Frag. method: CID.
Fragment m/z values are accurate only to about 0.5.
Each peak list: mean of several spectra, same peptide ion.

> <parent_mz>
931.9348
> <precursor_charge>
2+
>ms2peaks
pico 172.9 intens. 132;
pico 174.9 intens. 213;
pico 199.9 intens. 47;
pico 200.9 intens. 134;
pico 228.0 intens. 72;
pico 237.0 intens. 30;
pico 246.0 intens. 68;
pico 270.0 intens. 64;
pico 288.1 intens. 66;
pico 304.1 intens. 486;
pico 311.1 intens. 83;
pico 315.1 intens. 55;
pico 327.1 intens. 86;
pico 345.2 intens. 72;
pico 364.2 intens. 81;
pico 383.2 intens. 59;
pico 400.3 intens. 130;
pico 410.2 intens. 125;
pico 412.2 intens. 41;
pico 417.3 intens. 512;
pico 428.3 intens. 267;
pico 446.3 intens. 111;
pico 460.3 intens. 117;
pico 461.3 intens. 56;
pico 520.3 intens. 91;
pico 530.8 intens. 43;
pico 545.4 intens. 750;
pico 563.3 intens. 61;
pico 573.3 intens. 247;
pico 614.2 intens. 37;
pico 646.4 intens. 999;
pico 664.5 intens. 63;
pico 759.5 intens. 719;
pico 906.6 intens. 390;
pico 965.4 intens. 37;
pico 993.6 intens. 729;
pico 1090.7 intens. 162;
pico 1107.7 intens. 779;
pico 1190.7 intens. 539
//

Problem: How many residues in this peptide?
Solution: 16 amino acid residues.

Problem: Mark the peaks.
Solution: y2 at 304.1, y3 at 417.3, y4 at 545.4, y5 at 646.4, y6 at 759.5, y7 at 906.6, y8 at 993.6, y9 at 1107.7, b3 at 288.1, b4 at 345.2, b5 at 446.3, y3-NH3 at 400.3, y9-NH3 at 1090.7, b4-H2O at 327.1, b5-H2O at 428.3

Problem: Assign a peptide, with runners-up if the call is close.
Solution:
  SLSGTYM[Oxidation]NSM[Oxidation]LTQIER, secure

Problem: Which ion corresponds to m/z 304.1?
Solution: The m/z 304.1 peak is y2, meaning the last 2 residues (ER), charge 1+.

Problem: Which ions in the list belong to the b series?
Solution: b3, b4 and b5.